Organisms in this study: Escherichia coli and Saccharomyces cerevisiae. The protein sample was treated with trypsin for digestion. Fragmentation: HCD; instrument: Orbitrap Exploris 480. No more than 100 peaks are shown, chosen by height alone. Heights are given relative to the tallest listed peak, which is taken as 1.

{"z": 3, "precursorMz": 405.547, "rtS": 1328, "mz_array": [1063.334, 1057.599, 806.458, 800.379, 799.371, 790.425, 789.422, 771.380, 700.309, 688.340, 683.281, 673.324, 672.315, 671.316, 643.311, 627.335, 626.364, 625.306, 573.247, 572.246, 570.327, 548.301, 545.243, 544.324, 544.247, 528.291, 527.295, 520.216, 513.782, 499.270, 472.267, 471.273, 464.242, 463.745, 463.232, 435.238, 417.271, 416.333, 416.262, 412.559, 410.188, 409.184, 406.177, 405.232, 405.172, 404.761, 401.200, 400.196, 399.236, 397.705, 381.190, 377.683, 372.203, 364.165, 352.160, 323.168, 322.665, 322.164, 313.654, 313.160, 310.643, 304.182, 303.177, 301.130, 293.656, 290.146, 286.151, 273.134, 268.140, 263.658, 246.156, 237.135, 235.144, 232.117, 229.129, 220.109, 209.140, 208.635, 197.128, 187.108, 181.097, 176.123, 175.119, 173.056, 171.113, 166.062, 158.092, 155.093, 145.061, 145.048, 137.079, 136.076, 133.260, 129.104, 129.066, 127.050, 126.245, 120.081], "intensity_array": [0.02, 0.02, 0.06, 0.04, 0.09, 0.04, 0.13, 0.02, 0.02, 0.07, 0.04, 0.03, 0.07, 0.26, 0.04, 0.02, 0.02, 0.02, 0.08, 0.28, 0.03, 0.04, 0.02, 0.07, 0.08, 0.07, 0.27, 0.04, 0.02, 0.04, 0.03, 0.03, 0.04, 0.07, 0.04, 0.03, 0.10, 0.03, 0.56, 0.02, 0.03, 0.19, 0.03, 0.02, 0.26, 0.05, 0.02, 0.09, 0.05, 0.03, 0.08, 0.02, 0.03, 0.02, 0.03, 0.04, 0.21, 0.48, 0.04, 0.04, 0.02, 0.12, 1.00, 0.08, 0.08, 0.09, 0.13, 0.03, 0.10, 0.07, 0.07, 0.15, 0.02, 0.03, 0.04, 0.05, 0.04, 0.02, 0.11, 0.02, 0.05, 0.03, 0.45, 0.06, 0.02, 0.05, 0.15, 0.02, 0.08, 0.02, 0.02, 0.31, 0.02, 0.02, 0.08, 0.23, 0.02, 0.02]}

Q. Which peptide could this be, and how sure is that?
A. GDVHYVQIGAR
How sure: firm, 99%

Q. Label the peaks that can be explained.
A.
303.18 y3
416.26 y4
175.12 y1
136.08 immonium Y
572.25 b5
527.30 y5-NH3
671.32 b6
409.18 b4
158.09 y1-NH3
237.14 int(VH)
789.42 y7-NH3
286.15 y3-NH3
304.18 y3 13C
799.37 b7
400.20 b7²⁺
129.07 int(GA)
381.19 a4
573.25 b5 13C
145.06 a2
301.13 int(HY)
672.32 b6 13C
544.32 y5
463.75 y8-NH3²⁺
246.16 y2
173.06 b2
806.46 y7
399.24 y4-NH3
790.43 y7-NH3 13C
464.24 y8-NH3²⁺ 13C
209.14 int(VH-CO)
229.13 y2-NH3
800.38 b7 13C
499.27 int(VHYV)
176.12 y1 13C
472.27 y8²⁺
410.19 b4 13C
352.16 int(DVH)
273.13 int(HY-CO)
673.32 b6 13C2
208.64 y4²⁺
171.11 int(IG)
137.08 immonium Y 13C
771.38 a7
626.36 y6-NH3

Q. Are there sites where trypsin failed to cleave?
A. No missed sites.